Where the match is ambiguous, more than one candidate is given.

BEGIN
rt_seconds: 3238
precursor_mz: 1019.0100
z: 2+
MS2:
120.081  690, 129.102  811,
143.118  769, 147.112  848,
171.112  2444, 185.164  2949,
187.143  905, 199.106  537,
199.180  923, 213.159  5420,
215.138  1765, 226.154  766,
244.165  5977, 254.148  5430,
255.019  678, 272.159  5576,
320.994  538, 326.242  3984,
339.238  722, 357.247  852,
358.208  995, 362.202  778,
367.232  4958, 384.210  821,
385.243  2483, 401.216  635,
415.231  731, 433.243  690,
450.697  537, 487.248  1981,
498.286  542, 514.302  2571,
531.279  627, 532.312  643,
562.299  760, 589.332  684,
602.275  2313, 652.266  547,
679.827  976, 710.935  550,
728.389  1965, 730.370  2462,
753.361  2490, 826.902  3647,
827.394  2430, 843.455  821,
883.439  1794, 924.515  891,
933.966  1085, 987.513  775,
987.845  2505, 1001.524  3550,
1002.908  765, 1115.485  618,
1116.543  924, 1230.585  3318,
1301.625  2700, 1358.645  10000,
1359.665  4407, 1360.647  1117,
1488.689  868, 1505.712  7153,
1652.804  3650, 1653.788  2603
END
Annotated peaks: immonium F = 120.081; y1-H2O = 129.102; a2 = 143.118; y1 = 147.112; b2 = 171.112; int. TI-CO = 187.143; int. TI = 215.138; y2-H2O = 226.154; y2 = 244.165; b3-H2O = 254.148; b3 = 272.159; a4 = 357.247; y3 = 358.208; b4-H2O = 367.232; b4 = 385.243; y4 = 487.248; b5-H2O = 514.302; b5 = 532.312; y5 = 602.275; y13(2+) = 679.827; y6 = 730.370; y14(2+) = 753.361; y15(2+) = 826.902; y7 = 843.455; y16(2+) = 883.439; y17(2+) = 933.966; y9 = 1001.524; y10 = 1116.543; y11 = 1230.585; y12 = 1301.625; y13 = 1358.645; y14-NH3 = 1488.689; y14 = 1505.712; y15 = 1652.804
Sequence: AVTIFFGANDSALKDENPK (99%)
Theoretical neutral mass: 2036.0215 Da
Precursor mass error: -7.9 ppm
Share of listed intensity explained: 68%
Cleavages seen: 16 of 18

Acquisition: Sampled organism(s): Homo sapiens. Fragment ions were generated by HCD.